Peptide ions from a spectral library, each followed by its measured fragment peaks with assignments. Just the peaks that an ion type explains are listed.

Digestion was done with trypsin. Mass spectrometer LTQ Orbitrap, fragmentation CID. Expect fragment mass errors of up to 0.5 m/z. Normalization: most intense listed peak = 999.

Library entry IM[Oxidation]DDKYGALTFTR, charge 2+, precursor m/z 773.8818
376.2	107	b3
423.3	121	y3
491.2	208	b4
524.4	364	y4
637.5	330	y5
644.1	393	y11^2+
764.8	665	precursor-H2O^2+
928.5	999	y8
929.5	480	y8 isotope
1023.6	115	b9
1056.7	414	y9
1057.7	250	y9 isotope
1171.6	263	y10
1172.6	184	y10 isotope
1286.7	316	y11
1287.6	214	y11 isotope
Match probability: 99%

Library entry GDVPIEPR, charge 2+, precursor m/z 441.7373
272.1	251	b3 or y2
306.3	772	y5^2+
355.8	150	y6^2+
369.2	17	b4
401.3	33	y3
432.8	219	precursor-H2O^2+
482.3	20	b5
514.4	44	y4
611.4	999	y5
Match probability: 99%

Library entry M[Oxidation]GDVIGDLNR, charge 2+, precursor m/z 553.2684
320.2	84	b3
391.2	113	a4
402.4	131	y3
419.3	236	b4
517.3	112	y4
532.3	511	b5
544.3	463	precursor-H2O^2+
574.4	999	y5
687.4	630	y6
704.4	48	b7
786.5	199	y7
958.6	73	y9
Match probability: 99%